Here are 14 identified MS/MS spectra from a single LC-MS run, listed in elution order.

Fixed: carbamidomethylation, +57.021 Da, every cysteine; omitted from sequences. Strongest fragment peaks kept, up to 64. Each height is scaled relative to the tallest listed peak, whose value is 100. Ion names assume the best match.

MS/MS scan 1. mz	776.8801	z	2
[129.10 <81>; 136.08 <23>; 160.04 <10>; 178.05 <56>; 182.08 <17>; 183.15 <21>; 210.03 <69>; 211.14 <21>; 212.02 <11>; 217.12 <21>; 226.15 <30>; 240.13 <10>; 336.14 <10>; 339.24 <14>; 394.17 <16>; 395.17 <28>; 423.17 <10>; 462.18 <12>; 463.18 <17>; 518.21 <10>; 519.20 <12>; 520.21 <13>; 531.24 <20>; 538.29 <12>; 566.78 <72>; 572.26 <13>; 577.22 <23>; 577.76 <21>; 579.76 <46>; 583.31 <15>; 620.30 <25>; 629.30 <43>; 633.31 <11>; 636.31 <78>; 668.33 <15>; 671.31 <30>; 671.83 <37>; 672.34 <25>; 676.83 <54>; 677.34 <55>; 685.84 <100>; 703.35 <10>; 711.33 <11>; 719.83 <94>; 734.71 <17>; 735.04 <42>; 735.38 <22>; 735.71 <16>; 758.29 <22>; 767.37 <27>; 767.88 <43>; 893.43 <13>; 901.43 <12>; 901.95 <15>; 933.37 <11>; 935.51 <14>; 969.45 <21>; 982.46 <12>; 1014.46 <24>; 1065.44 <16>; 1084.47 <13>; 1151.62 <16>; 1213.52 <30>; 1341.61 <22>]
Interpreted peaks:
136.08 → Imm-Y
182.08 → y1
183.15 → a2
211.14 → b2
226.15 → int(PK)
339.24 → b3
538.29 → y4
572.26 → b9++
583.31 → b5
636.31 → b10++
671.31 → y10++
676.83 → b11-H2O++
677.34 → b11-H2O++ 13C
685.84 → b11++
711.33 → y11-NH3++
719.83 → y11++
767.37 → precursor-H2O++
969.45 → y7
1014.46 → b8
1084.47 → y8
1213.52 → y9
1341.61 → y10
Call: LPKEDCRDEKVY via the M+1 peak - 99%
PTMs: only the fixed ones

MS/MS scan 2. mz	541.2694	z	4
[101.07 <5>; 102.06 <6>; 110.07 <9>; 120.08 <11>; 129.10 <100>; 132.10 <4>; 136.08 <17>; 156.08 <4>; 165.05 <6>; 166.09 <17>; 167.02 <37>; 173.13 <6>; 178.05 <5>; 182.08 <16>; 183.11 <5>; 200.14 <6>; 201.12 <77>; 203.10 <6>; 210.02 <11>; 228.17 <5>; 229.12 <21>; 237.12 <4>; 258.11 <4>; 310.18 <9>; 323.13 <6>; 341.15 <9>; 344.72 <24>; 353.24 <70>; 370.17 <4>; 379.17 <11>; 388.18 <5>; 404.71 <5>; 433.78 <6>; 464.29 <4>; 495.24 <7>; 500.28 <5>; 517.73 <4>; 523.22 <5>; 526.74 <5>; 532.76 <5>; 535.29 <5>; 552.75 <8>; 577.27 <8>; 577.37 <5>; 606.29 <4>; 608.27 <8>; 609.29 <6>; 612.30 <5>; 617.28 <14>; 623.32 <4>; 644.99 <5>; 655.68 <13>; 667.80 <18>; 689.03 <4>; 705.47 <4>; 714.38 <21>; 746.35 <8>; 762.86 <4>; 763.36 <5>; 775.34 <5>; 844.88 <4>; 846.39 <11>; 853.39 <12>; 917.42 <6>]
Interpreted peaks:
102.06 → Imm-E
110.07 → Imm-H
136.08 → Imm-Y
182.08 → y1
201.12 → a2
229.12 → b2
310.18 → y2
495.24 → y8++
552.75 → y9++
608.27 → y10-H2O++
609.29 → y5
617.28 → y10++
644.99 → y17+++
667.80 → y11++
714.38 → b7
746.35 → y6
844.88 → y15-NH3++
853.39 → y15++
917.42 → y16++
Call: DLVKSGNLTEDDKHNNAKY via the M+1 peak - 99%
PTMs: none

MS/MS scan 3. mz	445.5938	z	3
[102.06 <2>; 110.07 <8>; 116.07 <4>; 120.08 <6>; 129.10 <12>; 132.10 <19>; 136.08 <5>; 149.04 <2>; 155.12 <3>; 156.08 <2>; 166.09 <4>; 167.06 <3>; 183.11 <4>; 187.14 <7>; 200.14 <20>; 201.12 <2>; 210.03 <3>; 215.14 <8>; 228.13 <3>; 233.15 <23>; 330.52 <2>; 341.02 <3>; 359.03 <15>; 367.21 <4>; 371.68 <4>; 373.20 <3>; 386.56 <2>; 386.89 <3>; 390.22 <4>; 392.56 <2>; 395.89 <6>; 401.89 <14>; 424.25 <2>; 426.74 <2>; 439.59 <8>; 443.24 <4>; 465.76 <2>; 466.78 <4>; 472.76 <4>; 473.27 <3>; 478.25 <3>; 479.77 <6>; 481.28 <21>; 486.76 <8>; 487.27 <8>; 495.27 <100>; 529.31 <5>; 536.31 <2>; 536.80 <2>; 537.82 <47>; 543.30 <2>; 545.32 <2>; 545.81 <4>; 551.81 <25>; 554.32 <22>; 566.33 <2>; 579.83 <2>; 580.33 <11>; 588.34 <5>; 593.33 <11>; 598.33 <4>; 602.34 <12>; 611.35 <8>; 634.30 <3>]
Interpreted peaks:
110.07 → Imm-H
132.10 → y1
200.14 → a2
215.14 → y2-H2O
228.13 → b2
233.15 → y2
426.74 → b8++
439.59 → precursor-H2O+++
486.76 → b9-NH3++
495.27 → b9++
543.30 → b10-NH3++
545.32 → y10-H2O++
545.81 → y10-NH3++
551.81 → b10++
554.32 → y5
593.33 → b11-H2O++
602.34 → b11++
Call: NLPRGSRAHITL - 99%
PTMs: none
Cleavage: one end was not made by the enzyme

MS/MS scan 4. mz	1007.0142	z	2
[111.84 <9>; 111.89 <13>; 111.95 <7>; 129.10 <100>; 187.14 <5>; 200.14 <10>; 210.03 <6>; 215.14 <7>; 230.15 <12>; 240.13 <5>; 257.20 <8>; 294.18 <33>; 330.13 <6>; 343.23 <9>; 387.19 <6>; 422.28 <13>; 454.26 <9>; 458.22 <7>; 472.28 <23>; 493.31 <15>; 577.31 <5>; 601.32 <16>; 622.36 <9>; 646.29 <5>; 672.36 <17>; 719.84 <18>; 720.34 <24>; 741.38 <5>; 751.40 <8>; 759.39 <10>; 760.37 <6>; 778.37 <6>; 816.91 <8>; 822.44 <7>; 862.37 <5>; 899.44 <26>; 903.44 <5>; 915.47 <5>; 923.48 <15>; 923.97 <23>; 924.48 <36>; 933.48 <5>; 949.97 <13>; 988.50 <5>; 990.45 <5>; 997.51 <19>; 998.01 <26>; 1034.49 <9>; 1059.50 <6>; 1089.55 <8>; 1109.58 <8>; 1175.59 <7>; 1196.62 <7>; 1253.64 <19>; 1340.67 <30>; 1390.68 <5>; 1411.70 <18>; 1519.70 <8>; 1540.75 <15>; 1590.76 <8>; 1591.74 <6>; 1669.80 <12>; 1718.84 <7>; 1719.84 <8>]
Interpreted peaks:
187.14 → a2
200.14 → int(AK)
215.14 → b2
230.15 → int(TK)
257.20 → int(KK)
294.18 → y2
330.13 → int(EEA)
343.23 → b3
387.19 → int(KEE)
422.28 → y3
454.26 → b4-H2O
458.22 → int(KEEA)
472.28 → b4
493.31 → y4
601.32 → b5
622.36 → y5
672.36 → b6
741.38 → b7-H2O
751.40 → y6
759.39 → b7
822.44 → y7
899.44 → y17++
903.44 → b9
923.48 → y8
923.97 → b18++
924.48 → b18++ 13C
949.97 → y18++
997.51 → precursor-H2O++
998.01 → precursor-NH3++
1089.55 → b11
1109.58 → y10
1196.62 → y11
1253.64 → y12
1340.67 → y13
1390.68 → b14
1411.70 → y14
1519.70 → b15
1540.75 → y15
1590.76 → b16
1669.80 → y16
1718.84 → b17
1719.84 → b17 13C
Call: ITKEEASGSSVTAEEAKKF via the M+1 peak - 99%
PTMs: none

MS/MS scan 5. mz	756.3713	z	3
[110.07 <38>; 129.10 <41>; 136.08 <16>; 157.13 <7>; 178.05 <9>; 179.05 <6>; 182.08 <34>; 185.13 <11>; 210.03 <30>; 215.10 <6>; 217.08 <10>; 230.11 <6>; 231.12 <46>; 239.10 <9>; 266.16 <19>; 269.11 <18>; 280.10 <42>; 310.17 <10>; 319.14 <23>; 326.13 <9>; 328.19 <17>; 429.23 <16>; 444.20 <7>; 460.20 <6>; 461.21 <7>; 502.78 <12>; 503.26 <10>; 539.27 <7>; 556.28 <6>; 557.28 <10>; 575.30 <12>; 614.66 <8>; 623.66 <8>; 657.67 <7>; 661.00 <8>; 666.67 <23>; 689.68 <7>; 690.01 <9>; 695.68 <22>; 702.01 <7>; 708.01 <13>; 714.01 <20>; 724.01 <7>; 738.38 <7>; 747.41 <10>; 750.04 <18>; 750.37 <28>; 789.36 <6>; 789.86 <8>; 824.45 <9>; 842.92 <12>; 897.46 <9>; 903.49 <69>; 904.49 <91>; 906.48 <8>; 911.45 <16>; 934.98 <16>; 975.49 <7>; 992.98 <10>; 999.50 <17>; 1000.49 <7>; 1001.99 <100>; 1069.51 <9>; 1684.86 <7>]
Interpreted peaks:
136.08 → Imm-Y
182.08 → y1
269.11 → y2
460.20 → b4
738.38 → y13-NH3++
750.04 → precursor-H2O+++
750.37 → precursor-NH3+++
842.92 → b15++
934.98 → b17++
999.50 → b18++
1069.51 → y19++
Call: KSEDEANRDRVAAKNALESY via the M+1 peak - 90%
PTMs: none

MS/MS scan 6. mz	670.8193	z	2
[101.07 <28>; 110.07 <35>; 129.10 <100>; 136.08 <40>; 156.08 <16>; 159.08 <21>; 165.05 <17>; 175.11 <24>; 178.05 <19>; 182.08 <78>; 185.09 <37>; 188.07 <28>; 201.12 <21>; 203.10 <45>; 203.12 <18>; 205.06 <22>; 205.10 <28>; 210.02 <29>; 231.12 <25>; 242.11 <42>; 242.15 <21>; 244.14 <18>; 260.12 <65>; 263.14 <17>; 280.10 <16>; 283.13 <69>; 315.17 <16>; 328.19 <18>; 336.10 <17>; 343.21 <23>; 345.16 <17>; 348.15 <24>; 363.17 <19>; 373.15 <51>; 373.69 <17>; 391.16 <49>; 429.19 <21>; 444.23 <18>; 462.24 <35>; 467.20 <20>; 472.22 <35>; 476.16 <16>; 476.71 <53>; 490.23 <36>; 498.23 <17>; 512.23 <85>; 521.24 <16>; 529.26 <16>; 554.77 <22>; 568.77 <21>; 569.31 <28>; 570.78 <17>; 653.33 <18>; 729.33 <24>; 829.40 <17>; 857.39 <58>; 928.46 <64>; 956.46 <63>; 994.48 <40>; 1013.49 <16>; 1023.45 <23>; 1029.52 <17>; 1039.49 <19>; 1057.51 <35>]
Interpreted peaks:
101.07 → Imm-Q
136.08 → Imm-Y
182.08 → y1
244.14 → b2
283.13 → y2
343.21 → b3
429.19 → b7++
529.26 → b9++
569.31 → b5
570.78 → b10-H2O++
729.33 → b6
829.40 → a7
857.39 → b7
928.46 → a8
956.46 → b8
1029.52 → a9
1039.49 → b9-H2O
1057.51 → b9
Call: SRVPECQVTTY via the M+1 peak - 99%
PTMs: only the fixed ones

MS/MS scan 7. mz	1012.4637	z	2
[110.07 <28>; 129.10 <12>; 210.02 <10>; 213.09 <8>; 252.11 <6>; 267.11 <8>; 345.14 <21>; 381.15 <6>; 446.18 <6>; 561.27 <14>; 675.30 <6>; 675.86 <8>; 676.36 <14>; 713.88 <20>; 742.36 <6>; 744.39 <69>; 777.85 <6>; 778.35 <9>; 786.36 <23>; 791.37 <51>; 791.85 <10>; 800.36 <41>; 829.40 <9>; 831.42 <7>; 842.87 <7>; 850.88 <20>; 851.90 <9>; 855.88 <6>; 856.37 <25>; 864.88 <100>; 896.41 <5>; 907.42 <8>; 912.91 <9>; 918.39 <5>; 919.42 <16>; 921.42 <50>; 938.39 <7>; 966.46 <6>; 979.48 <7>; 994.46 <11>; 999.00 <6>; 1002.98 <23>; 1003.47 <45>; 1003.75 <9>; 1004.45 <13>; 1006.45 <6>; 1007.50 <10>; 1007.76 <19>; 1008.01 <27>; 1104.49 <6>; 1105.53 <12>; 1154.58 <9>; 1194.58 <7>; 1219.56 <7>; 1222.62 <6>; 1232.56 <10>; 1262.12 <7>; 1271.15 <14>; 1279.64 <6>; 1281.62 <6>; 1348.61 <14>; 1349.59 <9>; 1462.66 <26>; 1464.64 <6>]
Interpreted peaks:
110.07 → Imm-H
252.11 → int(NH)
267.11 → int(HE)
381.15 → int(ENH)
561.27 → y4
675.30 → y5
791.37 → b7
791.85 → b15-NH3++
800.36 → b15++
855.88 → b16-H2O++
856.37 → b16-NH3++
864.88 → b16++
912.91 → b17-NH3++
918.39 → y7
919.42 → b9
921.42 → b17++
1003.47 → precursor-NH3++
1006.45 → b10
1104.49 → y9
1105.53 → b11
1219.56 → b12
1232.56 → y11
1348.61 → b13
1462.66 → b14
Call: TMSRSLDGASVNENHEIY via the M+1 peak - 99%
PTMs: none

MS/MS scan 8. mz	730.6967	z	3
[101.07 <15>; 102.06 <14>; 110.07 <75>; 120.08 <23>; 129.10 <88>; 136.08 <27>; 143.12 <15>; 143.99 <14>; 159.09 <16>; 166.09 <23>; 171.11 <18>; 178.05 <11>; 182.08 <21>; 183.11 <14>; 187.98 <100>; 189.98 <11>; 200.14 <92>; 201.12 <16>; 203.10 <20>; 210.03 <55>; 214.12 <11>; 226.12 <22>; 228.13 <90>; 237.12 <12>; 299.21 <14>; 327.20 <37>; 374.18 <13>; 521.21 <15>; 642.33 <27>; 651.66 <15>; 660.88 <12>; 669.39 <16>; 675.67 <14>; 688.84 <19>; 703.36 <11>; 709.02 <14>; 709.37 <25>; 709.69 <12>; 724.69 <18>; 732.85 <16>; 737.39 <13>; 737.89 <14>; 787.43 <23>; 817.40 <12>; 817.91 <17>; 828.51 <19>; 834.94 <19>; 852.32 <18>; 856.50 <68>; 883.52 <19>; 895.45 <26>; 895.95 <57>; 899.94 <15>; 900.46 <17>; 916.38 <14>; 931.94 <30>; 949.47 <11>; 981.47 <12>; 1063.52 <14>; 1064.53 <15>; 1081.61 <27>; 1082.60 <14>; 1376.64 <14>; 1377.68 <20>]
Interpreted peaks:
101.07 → Imm-Q
102.06 → Imm-E
110.07 → Imm-H
120.08 → Imm-F
136.08 → Imm-Y
166.09 → y1
200.14 → a2
226.12 → int(PQ)
228.13 → b2
237.12 → y2
299.21 → a3
327.20 → b3
374.18 → y3
521.21 → y4
660.88 → b11-NH3++
669.39 → b11++
724.69 → precursor-NH3+++
828.51 → a7
834.94 → b14++
852.32 → y7
856.50 → b7
899.94 → b15-NH3++
931.94 → y15++
1081.61 → b9
Call: NLVPRYIPQKQSEDM[+15.9949]HAF via the M+1 peak - 98%
PTMs: oxidation on M15

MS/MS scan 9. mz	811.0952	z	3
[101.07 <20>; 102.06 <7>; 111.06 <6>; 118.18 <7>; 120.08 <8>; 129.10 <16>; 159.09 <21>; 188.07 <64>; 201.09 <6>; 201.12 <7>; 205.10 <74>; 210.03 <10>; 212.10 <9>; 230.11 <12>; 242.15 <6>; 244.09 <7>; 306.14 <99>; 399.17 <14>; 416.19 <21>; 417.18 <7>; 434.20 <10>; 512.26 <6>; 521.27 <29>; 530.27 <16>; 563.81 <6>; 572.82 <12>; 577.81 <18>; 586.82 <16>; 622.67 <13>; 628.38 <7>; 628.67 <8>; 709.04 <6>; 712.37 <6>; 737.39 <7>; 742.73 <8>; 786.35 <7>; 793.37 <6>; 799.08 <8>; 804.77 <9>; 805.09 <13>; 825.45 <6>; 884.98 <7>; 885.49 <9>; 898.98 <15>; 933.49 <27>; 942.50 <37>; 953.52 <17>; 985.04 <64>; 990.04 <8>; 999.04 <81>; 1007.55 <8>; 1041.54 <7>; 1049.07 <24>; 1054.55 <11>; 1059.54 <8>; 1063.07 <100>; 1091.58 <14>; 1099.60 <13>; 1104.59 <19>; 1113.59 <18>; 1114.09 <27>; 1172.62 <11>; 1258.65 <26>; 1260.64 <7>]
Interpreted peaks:
101.07 → Imm-Q
102.06 → Imm-E
159.09 → Imm-W
201.12 → int(SI)
205.10 → y1
212.10 → int(QT-H2O)
230.11 → int(QT)
242.15 → int(IQ)
244.09 → int(GEG)
306.14 → y2
416.19 → y3-H2O
417.18 → y3-NH3
434.20 → y3
521.27 → b10-H2O++
530.27 → b10++
577.81 → b11-H2O++
586.82 → b11++
628.38 → b5
805.09 → precursor-NH3+++
898.98 → b17++
933.49 → b18-H2O++
942.50 → b18++
990.04 → b19-H2O++
999.04 → b19++
1041.54 → b10-H2O
1054.55 → b20-NH3++
1059.54 → b10
1063.07 → b20++
1104.59 → b21-H2O++
1113.59 → b21++
1114.09 → b21++ 13C
1172.62 → b11
1258.65 → y11
Call: RTKIESGEGTIPVRSNASIQTW via the M+1 peak - 90%
PTMs: none

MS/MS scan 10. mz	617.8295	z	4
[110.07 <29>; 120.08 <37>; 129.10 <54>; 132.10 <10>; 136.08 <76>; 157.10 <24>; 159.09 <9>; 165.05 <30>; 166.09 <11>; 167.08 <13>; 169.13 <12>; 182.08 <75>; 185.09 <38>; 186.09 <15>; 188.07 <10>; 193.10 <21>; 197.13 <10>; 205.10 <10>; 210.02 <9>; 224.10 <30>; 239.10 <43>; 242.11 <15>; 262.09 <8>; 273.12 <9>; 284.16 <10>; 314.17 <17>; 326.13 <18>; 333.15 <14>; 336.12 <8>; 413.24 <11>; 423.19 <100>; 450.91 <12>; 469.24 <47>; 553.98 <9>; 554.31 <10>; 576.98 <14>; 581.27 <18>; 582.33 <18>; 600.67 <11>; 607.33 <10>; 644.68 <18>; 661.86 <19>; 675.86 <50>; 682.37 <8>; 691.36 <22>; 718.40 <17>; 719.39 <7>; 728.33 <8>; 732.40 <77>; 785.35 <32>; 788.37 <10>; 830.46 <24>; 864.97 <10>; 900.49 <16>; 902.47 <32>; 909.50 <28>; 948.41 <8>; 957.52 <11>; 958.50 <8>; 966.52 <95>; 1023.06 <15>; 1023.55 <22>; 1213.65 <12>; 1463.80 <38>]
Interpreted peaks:
110.07 → Imm-H
136.08 → Imm-Y
157.10 → int(PS-CO)
167.08 → int(PS-H2O)
169.13 → int(PV-CO)
182.08 → y1
185.09 → int(PS)
186.09 → int(AN)
197.13 → int(PV)
224.10 → int(PSG-H2O)
239.10 → y2
242.11 → int(PSG)
273.12 → int(SAN)
284.16 → int(PVS)
326.13 → y3
423.19 → y4
450.91 → b12+++
469.24 → int(PVSAN)
553.98 → b15+++
554.31 → b15+++ 13C
582.33 → int(PVSANL)
607.33 → b11++
644.68 → b18+++
675.86 → b12++
682.37 → b19+++
732.40 → b13++
830.46 → b15++
864.97 → b16-H2O++
900.49 → b17-H2O++
909.50 → b17++
966.52 → b18++
1023.06 → b19++
1023.55 → b19++ 13C
1213.65 → b11
1463.80 → b13
Call: LKDGRVVTSEQHIPVSANLPSGY via the M+1 peak - 90%
PTMs: none

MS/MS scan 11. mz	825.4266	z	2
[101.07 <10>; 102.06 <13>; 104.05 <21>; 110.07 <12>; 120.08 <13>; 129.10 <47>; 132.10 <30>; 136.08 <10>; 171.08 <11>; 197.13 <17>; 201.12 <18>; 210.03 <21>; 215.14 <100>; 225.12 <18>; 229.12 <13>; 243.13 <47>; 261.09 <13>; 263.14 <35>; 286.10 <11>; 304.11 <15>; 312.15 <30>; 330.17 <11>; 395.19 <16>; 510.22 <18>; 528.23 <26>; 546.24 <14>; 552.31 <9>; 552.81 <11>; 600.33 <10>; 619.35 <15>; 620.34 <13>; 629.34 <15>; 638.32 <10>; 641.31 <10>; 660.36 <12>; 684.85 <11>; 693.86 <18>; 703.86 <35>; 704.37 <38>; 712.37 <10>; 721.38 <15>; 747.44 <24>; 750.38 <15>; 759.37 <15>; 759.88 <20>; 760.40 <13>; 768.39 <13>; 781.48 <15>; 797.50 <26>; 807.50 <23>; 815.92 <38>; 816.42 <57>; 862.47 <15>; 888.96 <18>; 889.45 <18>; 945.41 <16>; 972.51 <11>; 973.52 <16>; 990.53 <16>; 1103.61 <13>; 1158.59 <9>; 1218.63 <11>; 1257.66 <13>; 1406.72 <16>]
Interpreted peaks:
101.07 → Imm-Q
102.06 → a1
104.05 → Imm-M
132.10 → y1
201.12 → int(LS)
215.14 → a2
225.12 → b2-H2O
229.12 → int(DL)
243.13 → b2
261.09 → int(EM)
263.14 → y2
286.10 → int(STD-H2O)
304.11 → int(STD)
312.15 → b3-H2O
330.17 → b3
528.23 → b5-H2O
546.24 → b5
552.31 → y9++
552.81 → y9++ 13C
619.35 → y5
620.34 → b11-H2O++
629.34 → b11++
641.31 → b6-H2O
660.36 → y11++
684.85 → b12-H2O++
693.86 → b12++
703.86 → y12++
704.37 → y12++ 13C
747.44 → y6
750.38 → b13-H2O++
759.37 → b13++
759.88 → b13++ 13C
760.40 → y13++
815.92 → precursor-H2O++
816.42 → precursor-NH3++
862.47 → y7
972.51 → y8-H2O
973.52 → y8-NH3
990.53 → y8
1103.61 → y9
1158.59 → b10
1218.63 → y10
1257.66 → b11
1406.72 → y12
Call: ELSTDLQDKKVEML via the M+1 peak - 99%
PTMs: none

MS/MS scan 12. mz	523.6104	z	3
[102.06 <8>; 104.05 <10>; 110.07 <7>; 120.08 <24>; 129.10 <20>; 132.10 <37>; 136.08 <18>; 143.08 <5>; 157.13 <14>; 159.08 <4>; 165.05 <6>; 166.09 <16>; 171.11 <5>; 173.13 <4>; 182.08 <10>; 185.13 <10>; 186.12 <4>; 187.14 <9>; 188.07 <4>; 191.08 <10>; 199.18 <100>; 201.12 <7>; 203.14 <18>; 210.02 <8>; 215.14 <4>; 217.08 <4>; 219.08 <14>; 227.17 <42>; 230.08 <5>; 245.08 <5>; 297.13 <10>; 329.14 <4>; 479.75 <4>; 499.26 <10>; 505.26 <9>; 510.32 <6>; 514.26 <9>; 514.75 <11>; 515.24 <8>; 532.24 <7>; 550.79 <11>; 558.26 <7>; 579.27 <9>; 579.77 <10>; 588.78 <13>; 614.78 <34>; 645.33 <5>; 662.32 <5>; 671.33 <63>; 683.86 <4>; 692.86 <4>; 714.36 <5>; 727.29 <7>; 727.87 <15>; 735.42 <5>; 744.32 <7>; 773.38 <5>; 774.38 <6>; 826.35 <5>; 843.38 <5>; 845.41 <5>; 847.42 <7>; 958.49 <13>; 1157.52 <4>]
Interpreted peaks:
102.06 → Imm-E
104.05 → Imm-M
120.08 → Imm-F
157.13 → int(LA-CO)
166.09 → y1
185.13 → int(LA)
186.12 → int(GK)
191.08 → int(SM-CO)
199.18 → a2
217.08 → int(ES)
219.08 → int(SM)
227.17 → b2
297.13 → y2
514.75 → y9++
579.27 → y10++
579.77 → y10++ 13C
614.78 → y11++
662.32 → y12-H2O++
671.33 → y12++
692.86 → b13-H2O++
727.87 → y13++
1157.52 → y10
Call: LLLAESRSEGKSMF via the M+1 peak - 99%
PTMs: none

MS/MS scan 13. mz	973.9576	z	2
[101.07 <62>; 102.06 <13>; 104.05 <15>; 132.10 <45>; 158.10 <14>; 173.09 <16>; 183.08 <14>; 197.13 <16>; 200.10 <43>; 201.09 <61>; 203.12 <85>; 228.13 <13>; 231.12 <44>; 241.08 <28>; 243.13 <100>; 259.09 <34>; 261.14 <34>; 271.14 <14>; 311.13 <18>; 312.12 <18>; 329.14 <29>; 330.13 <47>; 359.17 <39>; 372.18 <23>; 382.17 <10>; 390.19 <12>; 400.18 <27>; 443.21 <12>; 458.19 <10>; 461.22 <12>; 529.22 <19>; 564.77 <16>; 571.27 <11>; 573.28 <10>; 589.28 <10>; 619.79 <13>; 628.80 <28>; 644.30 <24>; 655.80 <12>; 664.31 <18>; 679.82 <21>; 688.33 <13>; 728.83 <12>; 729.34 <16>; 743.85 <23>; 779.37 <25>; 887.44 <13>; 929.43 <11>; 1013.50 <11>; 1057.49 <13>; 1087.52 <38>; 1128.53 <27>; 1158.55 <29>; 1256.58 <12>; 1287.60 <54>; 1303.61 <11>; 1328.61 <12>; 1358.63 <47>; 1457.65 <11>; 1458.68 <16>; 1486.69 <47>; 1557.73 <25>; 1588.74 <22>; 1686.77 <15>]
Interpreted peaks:
101.07 → Imm-Q
102.06 → Imm-E
104.05 → Imm-M
132.10 → y1
173.09 → int(AE-CO)
183.08 → int(AE-H2O)
200.10 → int(AQ)
201.09 → int(AE)
203.12 → a2
228.13 → int(VQ)
231.12 → b2
241.08 → int(EE-H2O)
243.13 → y2-H2O
259.09 → int(EE)
261.14 → y2
271.14 → int(AQA)
311.13 → int(EAQ-H2O)
312.12 → int(EAE-H2O)
329.14 → int(EAQ)
330.13 → int(EAE)
359.17 → b3
372.18 → y3-H2O
390.19 → y3
400.18 → int(VQN[+0.9840]G)
443.21 → y4-H2O
458.19 → int(QAEE)
461.22 → y4
571.27 → y5-H2O
589.28 → y5
644.30 → b6
679.82 → b13++
743.85 → b14++
779.37 → b15++
887.44 → b8
1087.52 → b10
1158.55 → b11
1287.60 → b12
1303.61 → y12
1358.63 → b13
1486.69 → b14
1557.73 → b15
1588.74 → y15
1686.77 → b16
Call: MVQN[+0.9840]GLSRAEAEAQAEEL - 95%
PTMs: deamidation on N4

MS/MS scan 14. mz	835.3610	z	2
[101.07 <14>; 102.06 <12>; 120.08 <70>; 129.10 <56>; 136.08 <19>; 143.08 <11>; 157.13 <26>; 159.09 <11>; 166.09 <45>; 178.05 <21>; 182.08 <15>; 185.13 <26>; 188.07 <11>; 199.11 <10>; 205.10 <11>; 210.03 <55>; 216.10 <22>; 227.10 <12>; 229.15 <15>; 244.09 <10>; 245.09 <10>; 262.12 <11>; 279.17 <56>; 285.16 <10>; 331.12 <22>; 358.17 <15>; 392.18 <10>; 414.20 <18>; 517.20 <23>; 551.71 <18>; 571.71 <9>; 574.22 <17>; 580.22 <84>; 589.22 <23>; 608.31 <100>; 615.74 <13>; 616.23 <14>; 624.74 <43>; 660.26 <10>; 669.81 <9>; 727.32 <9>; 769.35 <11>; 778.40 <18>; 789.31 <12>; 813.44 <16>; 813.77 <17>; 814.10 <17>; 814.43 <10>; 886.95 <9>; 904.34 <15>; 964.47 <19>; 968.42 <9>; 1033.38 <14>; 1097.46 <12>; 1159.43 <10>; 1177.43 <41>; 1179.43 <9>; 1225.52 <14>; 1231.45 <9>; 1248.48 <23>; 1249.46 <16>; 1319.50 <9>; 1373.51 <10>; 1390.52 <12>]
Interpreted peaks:
101.07 → Imm-Q
102.06 → Imm-E
120.08 → Imm-F
166.09 → y1
216.10 → int(SGA)
279.17 → y2
285.16 → b3
331.12 → int(SQD)
414.20 → b4
574.22 → b5
789.31 → b7
904.34 → b8
1033.38 → b9
1159.43 → b11-H2O
1177.43 → b11
1231.45 → b12-NH3
1248.48 → b12
1319.50 → b13
1373.51 → b14-NH3
1390.52 → b14
Call: LGNECSQDESGAAAIF via the M+1 peak - 99%
PTMs: only the fixed ones

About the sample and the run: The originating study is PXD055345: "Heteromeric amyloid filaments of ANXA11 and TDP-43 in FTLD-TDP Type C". The sample is from Homo sapiens. Cleavage enzyme: chymotrypsin. Acquired on Q Exactive Plus with HCD.